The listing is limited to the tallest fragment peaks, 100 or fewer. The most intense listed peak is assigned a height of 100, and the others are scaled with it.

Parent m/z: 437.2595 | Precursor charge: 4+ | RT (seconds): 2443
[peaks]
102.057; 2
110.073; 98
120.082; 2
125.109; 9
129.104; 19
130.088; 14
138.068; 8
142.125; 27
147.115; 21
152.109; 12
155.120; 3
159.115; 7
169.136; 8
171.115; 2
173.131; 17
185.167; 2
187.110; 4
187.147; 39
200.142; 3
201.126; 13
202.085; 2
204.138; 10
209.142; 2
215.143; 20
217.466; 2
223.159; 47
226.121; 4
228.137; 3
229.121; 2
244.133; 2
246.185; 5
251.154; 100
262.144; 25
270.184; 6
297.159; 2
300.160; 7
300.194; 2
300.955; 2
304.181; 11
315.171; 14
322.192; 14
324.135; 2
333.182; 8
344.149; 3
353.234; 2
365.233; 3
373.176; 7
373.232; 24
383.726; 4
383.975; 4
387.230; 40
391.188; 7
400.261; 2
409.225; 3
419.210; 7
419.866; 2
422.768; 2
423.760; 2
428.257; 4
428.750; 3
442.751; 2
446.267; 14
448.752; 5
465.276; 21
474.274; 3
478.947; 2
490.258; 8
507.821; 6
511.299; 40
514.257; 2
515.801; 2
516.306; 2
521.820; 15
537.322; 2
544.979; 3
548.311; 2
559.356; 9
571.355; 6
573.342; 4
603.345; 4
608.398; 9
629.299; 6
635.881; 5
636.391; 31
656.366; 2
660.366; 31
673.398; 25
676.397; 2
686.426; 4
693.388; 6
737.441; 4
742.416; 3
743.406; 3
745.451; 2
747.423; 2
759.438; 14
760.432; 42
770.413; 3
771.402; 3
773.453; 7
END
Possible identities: {"LTPVRPSVHVGLVEDK": "very strong"}
PTMs: none; Theoretical neutral mass: 1744.9836 Da; Explained intensity: 39%; Cleavages seen: 11 of 15; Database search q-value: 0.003
Marked peaks: 147.115 (y1) | 262.144 (y2) | 391.188 (y3) | 490.258 (y4) | 603.345 (y5) | 660.366 (y6) | 759.438 (y7) | 448.752 (y8^2) | 478.947 (y13^3) | 511.299 (y14^3) | 383.726 (y14^4) | 544.979 (y15^3) | 215.143 (b2) | 129.104 (y1-H2O) | 130.088 (y1-NH3) | 244.133 (y2-H2O) | 373.176 (y3-H2O) | 742.416 (y7-NH3) | 187.147 (a2) | 270.184 (internal VGL) | 344.149 (internal VED) | 353.234 (internal PVR) | 537.322 (internal PVRPS) | 636.391 (internal PVRPSV) | 102.057 (E immonium) | 110.073 (H immonium) | 383.975 (y14^4 M+1)

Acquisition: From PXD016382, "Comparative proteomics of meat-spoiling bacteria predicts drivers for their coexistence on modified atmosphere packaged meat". Recorded for this sample: material: bacterial cells; medium: meat simulation medium; time: exponential growth phase. The proteins were cleaved with trypsin. Instrument: Q Exactive HF-X; fragmentation: HCD.